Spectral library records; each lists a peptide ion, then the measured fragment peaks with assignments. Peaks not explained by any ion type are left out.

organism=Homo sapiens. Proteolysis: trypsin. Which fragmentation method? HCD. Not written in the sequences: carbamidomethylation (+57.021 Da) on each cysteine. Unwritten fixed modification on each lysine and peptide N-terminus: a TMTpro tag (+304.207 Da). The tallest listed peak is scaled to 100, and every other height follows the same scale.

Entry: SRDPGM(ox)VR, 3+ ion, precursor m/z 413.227
158.092	11	y1-NH3
175.119	31	y1
256.153	4	y5-CH4SO^2
257.160	7	y2-NH3
274.187	11	y2
274.677	5	b2^2
288.152	4	y5^2
305.213	3	tag ion
332.191	38	b3^2
357.224	4	y3-CH4SO
391.893	97	parent-CH4SO^3
392.246	4	b1
409.227	8	b5^2
478.242	4	y4
482.744	6	b6^2
511.297	100	y5-CH4SO
531.320	5	b2-NH3
575.295	17	y5
626.324	4	y6-CH4SO
646.346	14	b3-NH3
Confidence: high

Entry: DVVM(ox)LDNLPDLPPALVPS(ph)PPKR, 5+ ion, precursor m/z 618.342
141.102	18	internal-PA-CO
169.097	43	internal-PA
185.092	13	internal-PD-CO
213.087	71	internal-PD
230.076	11	internal-DN
266.149	25	internal-PPA
282.180	35	internal-PAL
326.170	26	internal-LPD
343.161	16	internal-LDN
376.153	12	internal-M(ox)LD
379.233	20	internal-LPPA
381.249	11	internal-PALV
401.266	54	y4^2
420.240	57	b1
478.300	26	internal-PPALV
482.611	11	y10^3
482.947	14	y10^3+i
484.303	92	y6-H3PO4^2
490.195	10	internal-M(ox)LDN
491.314	12	a2
514.961	38	y11^3
515.295	55	y11^3+i
519.308	100	b2
533.291	19	y6^2
533.837	8	y7-H3PO4^2
590.379	32	a3
625.897	24	y9-H3PO4^2
639.366	8	y8^2
674.423	65	y10-H3PO4^2
674.886	9	y9^2
701.413	10	b4-CH4SO
722.950	24	y11-H3PO4^2
723.411	31	y10^2
723.913	37	y10^2+i
765.411	64	b4
771.939	16	y11^2
801.524	32	y4
967.596	43	y6-H3PO4
1107.561	17	b7
1108.568	19	b7+i
1220.649	18	b8
Confidence: high

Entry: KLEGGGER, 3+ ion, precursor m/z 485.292
158.092	22	y1-NH3
175.119	100	y1
305.213	23	tag ion
369.261	17	b1^2
418.203	12	y4
458.198	9	y5-NH3
475.224	87	y5
490.322	22	b3^2
518.835	10	b4^2
547.345	8	b5^2
575.857	21	b6^2
604.265	20	y6
640.381	20	b7^2
717.350	31	y7
Confidence: high

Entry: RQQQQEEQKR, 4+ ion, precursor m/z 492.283
157.108	7	y1-H2O
158.092	24	y1-NH3
175.119	100	y1
305.214	29	tag ion
368.243	13	y3^2
432.764	16	y4^2
487.276	10	b5^2
497.285	16	y5^2
551.798	27	b6^2
561.313	14	y6^2
572.345	15	b2-NH3
590.392	11	y2-NH3
616.320	16	b7^2
680.348	11	b8^2
689.368	12	y8^2
Confidence: high